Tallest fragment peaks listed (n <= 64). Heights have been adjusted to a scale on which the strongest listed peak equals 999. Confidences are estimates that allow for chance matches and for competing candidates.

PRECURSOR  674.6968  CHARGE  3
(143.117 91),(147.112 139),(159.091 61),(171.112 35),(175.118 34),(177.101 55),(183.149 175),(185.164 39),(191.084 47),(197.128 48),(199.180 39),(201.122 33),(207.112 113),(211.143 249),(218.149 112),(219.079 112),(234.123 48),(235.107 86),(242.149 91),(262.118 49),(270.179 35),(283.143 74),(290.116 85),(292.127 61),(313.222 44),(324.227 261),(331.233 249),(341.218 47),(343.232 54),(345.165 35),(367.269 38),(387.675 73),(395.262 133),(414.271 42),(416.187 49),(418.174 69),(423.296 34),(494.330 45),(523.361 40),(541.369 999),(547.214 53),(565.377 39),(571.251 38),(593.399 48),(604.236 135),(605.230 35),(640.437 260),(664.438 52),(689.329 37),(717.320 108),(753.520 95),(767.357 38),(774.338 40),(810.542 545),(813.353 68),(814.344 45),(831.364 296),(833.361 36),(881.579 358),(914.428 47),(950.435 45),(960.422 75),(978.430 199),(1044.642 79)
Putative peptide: M[+15.9949]AAQEGIGGFYAGLVPILAK
Estimated confidence: 0.99
PTMs: oxidation on M1
Calculated mass: 2021.0656 Da
Precursor mass error: +1.5 ppm
Share of listed intensity explained: 85%
Protein: Mitochondrial phosphate carrier protein (PTTT1_LOCUS47326, A0A8J9SF90)
Location: 109-128
Species: Phaeodactylum tricornutum
Fragment matches:
143.117,internal GI-CO
147.112,y1
171.112,internal GI
183.149,internal PI-CO
191.084,a2
197.128,internal VP
201.122,y2-NH3
207.112,internal YA-CO
211.143,internal PI
218.149,y2
219.079,b2
235.107,internal YA
242.149,internal AGL
262.118,a3
270.179,internal GLV
290.116,b3
292.127,internal YAG
313.222,y3-H2O
324.227,internal PIL
331.233,y3
341.218,internal AGLV
395.262,internal PILA
418.174,b4
423.296,internal LVPI
541.369,y5
547.214,b5
604.236,b6
640.437,y6
689.329,a7
717.320,b7
753.520,y7
774.338,b8
810.542,y8
813.353,b9-H2O
814.344,b9-NH3
831.364,b9
881.579,y9
914.428,b10-CH4SO
950.435,a10
960.422,b10-H2O
978.430,b10
1044.642,y10

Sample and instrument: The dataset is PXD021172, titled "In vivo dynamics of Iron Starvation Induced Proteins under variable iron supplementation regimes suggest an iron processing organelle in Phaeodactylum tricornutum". Source species: Phaeodactylum tricornutum. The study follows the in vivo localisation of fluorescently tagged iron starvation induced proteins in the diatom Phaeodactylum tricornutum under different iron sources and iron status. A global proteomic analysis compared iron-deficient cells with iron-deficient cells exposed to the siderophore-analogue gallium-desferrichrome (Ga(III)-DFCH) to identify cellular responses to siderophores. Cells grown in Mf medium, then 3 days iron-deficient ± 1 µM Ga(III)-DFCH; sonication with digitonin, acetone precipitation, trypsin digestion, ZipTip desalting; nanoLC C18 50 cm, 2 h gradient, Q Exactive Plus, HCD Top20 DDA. The sample: material: cells. The protease used was trypsin. Instrument used: Q Exactive Plus.